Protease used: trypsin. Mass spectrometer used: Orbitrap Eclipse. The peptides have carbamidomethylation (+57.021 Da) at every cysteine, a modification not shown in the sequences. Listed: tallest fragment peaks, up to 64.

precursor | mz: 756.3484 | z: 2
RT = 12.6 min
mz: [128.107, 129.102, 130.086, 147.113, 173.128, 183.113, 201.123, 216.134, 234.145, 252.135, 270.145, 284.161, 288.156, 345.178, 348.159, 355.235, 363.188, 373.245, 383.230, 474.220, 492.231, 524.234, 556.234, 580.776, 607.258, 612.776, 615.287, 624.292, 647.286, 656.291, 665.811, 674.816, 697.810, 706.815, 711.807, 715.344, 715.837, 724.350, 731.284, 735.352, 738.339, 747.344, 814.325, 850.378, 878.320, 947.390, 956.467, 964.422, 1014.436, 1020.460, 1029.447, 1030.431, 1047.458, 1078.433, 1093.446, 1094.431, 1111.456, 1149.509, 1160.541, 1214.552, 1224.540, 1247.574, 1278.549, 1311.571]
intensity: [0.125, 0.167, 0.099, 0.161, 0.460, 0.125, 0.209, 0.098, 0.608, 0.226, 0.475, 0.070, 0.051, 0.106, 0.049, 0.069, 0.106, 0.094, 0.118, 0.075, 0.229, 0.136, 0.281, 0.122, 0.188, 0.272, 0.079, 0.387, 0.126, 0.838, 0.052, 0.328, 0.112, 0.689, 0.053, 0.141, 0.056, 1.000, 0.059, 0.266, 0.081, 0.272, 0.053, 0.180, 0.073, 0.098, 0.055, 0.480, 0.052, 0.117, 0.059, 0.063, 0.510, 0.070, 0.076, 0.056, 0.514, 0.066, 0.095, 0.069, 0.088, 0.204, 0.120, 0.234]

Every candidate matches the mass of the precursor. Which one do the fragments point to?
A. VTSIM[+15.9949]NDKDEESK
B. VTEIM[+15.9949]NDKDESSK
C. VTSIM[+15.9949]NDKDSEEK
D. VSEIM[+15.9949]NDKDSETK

A, namely VTSIM[+15.9949]NDKDEESK. Matched b and y ions by option: 20 for A, 8 for B, 16 for C and 2 for D.

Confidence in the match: almost certain
Assigned peaks: y1 +K at 147.11 | y2 +S at 234.15 | y3 +E at 363.19 | y4 +E at 492.23 | y5 +D at 607.26 | y6 +K at 735.35 | y7 +D at 850.38 | y8 +N at 964.42 | y9 +M[+15.9949] at 1111.46 | y9^2 at 556.23 | y10 +I at 1224.54 | y10^2 at 612.78 | y11 +S at 1311.57 | y11^2 at 656.29 | y12^2 +T at 706.82 | b2 +VT at 201.12 | b3 +S at 288.16 | b9 at 1020.46 | b10 +E at 1149.51 | b11 +E at 1278.55 | y1-18 at 129.10 | y1-17 at 130.09 | y2-18 at 216.13 | y3-18 at 345.18 | y4-18 at 474.22 | y8-17 at 947.39 | y9-64 at 1047.46 | y9-18 at 1093.45 | y9-17 at 1094.43 | y9-64^2 at 524.23 | y10-64 at 1160.54 | y10-64^2 at 580.78 | y11-64 at 1247.57 | y11-64^2 at 624.29 | y11-18^2 at 647.29 | y12-64^2 at 674.82 | y12-18^2 at 697.81 | b2-18 at 183.11 | b3-18 at 270.15 | b4-18 at 383.23 | b9-64 at 956.47 | b11-64 at 1214.55 | a2 at 173.13 | precursor-64^2 at 724.35 | precursor-18^2 at 747.34 | int(SIM[+15.9949]) at 348.16